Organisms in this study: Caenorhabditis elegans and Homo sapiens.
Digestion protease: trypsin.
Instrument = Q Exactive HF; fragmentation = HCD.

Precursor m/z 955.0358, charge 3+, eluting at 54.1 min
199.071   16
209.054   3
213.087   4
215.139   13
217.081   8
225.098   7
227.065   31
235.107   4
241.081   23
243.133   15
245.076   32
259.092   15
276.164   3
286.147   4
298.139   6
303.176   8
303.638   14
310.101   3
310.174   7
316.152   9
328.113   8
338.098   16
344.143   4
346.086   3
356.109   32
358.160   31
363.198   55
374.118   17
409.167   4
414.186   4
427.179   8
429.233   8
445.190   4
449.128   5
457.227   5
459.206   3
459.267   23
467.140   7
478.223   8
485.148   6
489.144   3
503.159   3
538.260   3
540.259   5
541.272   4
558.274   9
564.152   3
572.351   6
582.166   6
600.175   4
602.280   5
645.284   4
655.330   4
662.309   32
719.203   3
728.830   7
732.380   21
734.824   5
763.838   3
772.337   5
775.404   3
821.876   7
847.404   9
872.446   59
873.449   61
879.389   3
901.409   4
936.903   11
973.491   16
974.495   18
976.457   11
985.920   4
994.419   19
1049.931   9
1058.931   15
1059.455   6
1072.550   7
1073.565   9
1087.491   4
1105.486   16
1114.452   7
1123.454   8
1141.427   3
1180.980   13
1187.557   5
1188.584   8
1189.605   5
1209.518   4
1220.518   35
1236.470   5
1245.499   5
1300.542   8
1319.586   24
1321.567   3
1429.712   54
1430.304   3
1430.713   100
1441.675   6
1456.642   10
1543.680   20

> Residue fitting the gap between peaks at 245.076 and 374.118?
A residue mass of 129.043, that of glutamate (E), matches the observed gap of 129.042.

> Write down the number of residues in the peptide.
24 amino acid residues.

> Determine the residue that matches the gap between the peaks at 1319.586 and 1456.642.
The gap amounts to 137.056; the matching residue is histidine (H) at residue mass 137.059.

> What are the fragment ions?
303.176 (y2 +QR) | 459.267 (y4 +GV) | 572.351 (y5 +L) | 732.380 (y6 +C[Carbamidomethyl]) | 847.404 (y7 +D) | 976.457 (y8 +E) | 1105.486 (y9 +E) | 1220.518 (y10 +D) | 1319.586 (y11 +V) | 1456.642 (y12 +H) | 728.830 (y12 2+) | 1543.680 (y13 +S) | 772.337 (y13 2+) | 821.876 (y14 2+ +V) | 879.389 (y15 2+ +D) | 936.903 (y16 2+ +D) | 994.419 (y17 2+ +D) | 1058.931 (y18 2+ +E) | 1123.454 (y19 2+ +E) | 1180.980 (y20 2+ +D) | 1245.499 (y21 2+ +E) | 245.076 (b2 +ED) | 374.118 (b3 +E) | 503.159 (b4 +E) | 286.147 (y2-NH3) | 1087.491 (y9-H2O) | 763.838 (y13-NH3 2+) | 1049.931 (y18-H2O 2+) | 1114.452 (y19-H2O 2+) | 227.065 (b2-H2O) | 356.109 (b3-H2O) | 485.148 (b4-H2O) | 600.175 (b5-H2O) | 217.081 (a2) | 344.143 (int VDE) | 346.086 (int DDD) | 489.144 (int DEED)

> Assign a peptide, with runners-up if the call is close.
EDEEDEEDDDVSHVDEEDC[Carbamidomethyl]LGVQR [very high, 99%]

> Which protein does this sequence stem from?
Peroxisomal membrane protein PEX14 (PEX14, O75381, Homo sapiens), residues 324 to 347.